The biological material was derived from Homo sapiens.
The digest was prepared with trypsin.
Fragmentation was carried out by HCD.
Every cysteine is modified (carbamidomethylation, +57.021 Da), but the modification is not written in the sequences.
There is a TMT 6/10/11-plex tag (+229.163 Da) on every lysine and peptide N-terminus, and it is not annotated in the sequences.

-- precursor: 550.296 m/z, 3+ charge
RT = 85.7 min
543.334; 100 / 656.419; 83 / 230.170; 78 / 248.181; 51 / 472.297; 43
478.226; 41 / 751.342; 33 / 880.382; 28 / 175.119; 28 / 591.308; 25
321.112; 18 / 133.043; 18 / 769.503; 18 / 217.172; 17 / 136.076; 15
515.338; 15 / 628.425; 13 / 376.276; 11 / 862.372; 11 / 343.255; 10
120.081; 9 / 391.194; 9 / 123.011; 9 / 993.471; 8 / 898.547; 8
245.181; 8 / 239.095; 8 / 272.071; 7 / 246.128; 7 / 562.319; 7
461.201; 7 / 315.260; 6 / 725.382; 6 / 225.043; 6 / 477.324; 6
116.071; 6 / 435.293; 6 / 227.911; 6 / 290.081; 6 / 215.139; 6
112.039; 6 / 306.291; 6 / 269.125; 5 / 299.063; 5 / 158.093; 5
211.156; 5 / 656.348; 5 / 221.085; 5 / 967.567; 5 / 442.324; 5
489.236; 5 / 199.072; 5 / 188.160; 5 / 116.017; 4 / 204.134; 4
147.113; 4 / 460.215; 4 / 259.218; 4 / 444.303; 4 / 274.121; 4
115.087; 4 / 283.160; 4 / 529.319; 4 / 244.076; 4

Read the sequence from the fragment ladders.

From precursor m/z 550.296 and charge 3+, the neutral mass comes to 1647.866 Da.

The y ions, taken from the C-terminus, build up from water plus a proton (19.018):
y1 175.119: +156.101 = R
y3 391.194: +216.075 = a gap consistent with D + T, or E + S
y4 478.226: +87.032 = S
y5 591.308: +113.082 = L/I
y6 751.342: +160.034 = C(+57.02)
y7 880.382: +129.040 = E
y8 993.471: +113.089 = L/I
From the end of the y ladder to the whole peptide (MH+): 655.40 = a gap that this step does not resolve

Beginning at a proton (1.007), read the b ions from the N-terminus:
b1 343.255: +342.248 = L/I with the terminal +229.16
b2 472.297: +129.042 = E
b3 543.334: +71.037 = A
b4 656.419: +113.085 = L/I
b5 769.503: +113.084 = L/I
b6 898.547: +129.044 = E

So far the sequence reads LEALLECLS{216.075}R, with masses in place of the unread parts. L is written for L/I.

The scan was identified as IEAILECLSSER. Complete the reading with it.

216.075 = SE (calculated 216.075)
The peptide's calculated mass is 1647.870 Da.

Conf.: 99%
Matched peaks:
175.119	y1
391.194	y3
478.226	y4
591.308	y5
751.342	y6
880.382	y7
993.471	y8
343.255	b1
472.297	b2
543.334	b3
656.419	b4
769.503	b5
898.547	b6
158.093	y1-NH3
460.215	y4-H2O
461.201	y4-NH3
862.372	y7-H2O
315.260	a1
444.303	a2
515.338	a3
628.425	a4
246.128	internal CL-CO
272.071	internal EC-H2O
274.121	internal CL
290.081	internal EC
133.043	imm(C(cam))
230.170	intact tag